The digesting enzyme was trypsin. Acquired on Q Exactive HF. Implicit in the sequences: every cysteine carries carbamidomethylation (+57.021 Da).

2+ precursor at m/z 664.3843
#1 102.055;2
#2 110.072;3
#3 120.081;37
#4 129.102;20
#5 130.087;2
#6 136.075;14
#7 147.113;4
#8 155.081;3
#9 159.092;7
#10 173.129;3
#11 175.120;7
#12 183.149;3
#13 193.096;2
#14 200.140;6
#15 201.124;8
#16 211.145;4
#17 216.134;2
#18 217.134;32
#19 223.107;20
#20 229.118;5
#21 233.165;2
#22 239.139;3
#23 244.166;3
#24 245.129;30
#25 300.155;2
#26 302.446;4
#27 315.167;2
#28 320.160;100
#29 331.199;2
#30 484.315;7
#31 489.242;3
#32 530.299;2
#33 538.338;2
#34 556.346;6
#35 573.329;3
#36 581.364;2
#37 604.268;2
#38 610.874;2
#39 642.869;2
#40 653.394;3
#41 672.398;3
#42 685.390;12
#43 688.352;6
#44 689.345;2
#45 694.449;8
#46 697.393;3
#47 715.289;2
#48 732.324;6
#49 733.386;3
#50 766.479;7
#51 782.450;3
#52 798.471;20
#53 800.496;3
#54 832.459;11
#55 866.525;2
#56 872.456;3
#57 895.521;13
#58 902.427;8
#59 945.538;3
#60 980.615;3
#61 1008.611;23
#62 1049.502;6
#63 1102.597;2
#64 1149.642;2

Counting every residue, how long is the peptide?
It has 12 residues.

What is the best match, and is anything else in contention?
NSLKIEIPLPFG
Probability: 99%

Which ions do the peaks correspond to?
imm(E): 102.055
imm(F): 120.081
int. SL-CO: 173.129
int. IP-CO: 183.149
int. SL: 201.124
int. IP: 211.145
int. PF-CO: 217.134
y2: 223.107
int. PF: 245.129
b3: 315.167
y3: 320.160
int. LKIE: 484.315
y5: 530.299
b5-H2O: 538.338
b5: 556.346
b6: 685.390
b7: 798.471
b8: 895.521
a9: 980.615
b9: 1008.611

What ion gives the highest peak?
m/z 320.160 is due to y3, that is, the last 3 residues (PFG), charge 1+.

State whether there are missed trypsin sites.
Yes, 1; the enzyme did not cut after K4.